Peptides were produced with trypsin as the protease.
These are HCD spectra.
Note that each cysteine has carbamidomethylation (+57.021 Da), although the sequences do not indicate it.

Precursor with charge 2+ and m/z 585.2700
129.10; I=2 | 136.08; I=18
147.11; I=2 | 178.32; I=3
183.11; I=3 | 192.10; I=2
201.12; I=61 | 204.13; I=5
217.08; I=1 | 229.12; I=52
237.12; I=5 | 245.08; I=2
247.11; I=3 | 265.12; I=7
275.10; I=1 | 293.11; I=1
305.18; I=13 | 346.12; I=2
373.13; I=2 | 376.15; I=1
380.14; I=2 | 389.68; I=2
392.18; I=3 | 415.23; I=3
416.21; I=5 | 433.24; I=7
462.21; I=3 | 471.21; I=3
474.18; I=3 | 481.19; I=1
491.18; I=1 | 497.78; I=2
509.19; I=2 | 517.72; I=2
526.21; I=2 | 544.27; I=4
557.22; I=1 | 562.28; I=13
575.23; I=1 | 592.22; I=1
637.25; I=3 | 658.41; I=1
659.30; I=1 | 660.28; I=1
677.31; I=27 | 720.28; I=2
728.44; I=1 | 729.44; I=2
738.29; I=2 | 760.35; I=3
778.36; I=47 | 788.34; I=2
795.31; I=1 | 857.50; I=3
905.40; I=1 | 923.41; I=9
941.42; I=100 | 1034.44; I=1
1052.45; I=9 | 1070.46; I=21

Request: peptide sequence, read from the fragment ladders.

The precursor ion (m/z 585.2700, charge 2+) has a neutral mass of 1168.525 Da.

y series, read from the C-terminus, starting from water plus a proton (19.018):
y1 147.11: +128.09 = K
y2 204.13: +57.02 = G
y3 305.18: +101.05 = T
y4 433.24: +128.06 = Q
y5 562.28: +129.04 = E
y6 677.31: +115.03 = D
y7 778.36: +101.05 = T
y8 941.42: +163.06 = Y
y9 1070.46: +129.04 = E
Delta (MH+ - last y): 99.07 = V

b ions, from the N-terminus, starting at a proton (1.007):
b2 229.12: +228.11 = maybe D + L/I, or E + V, or M + P; order not shown
b3 392.18: +163.06 = Y

The peptide VEYTDEQTGK is the match, with a theoretical mass of 1168.525 Da.

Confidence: very strong, 99%
Fragment ions: 147.11 is y1, 204.13 is y2, 305.18 is y3, 433.24 is y4, 562.28 is y5, 677.31 is y6, 778.36 is y7, 389.68 is y7(2+), 941.42 is y8, 471.21 is y8(2+), 1070.46 is y9, 229.12 is b2, 392.18 is b3, 129.10 is y1-18, 415.23 is y4-18, 416.21 is y4-17, 544.27 is y5-18, 659.30 is y6-18, 660.28 is y6-17, 760.35 is y7-18, 923.41 is y8-18, 462.21 is y8-18(2+), 1052.45 is y9-18, 201.12 is a2, 217.08 is internal TD, 237.12 is internal YT-28, 245.08 is internal DE, 247.11 is internal YT-18, 265.12 is internal YT, 275.10 is internal EY-18, 293.11 is internal EY, 346.12 is internal TDE, 373.13 is internal DEQ, 380.14 is internal YTD, 474.18 is internal TDEQ, 509.19 is internal EYTD, 136.08 is Imm-Y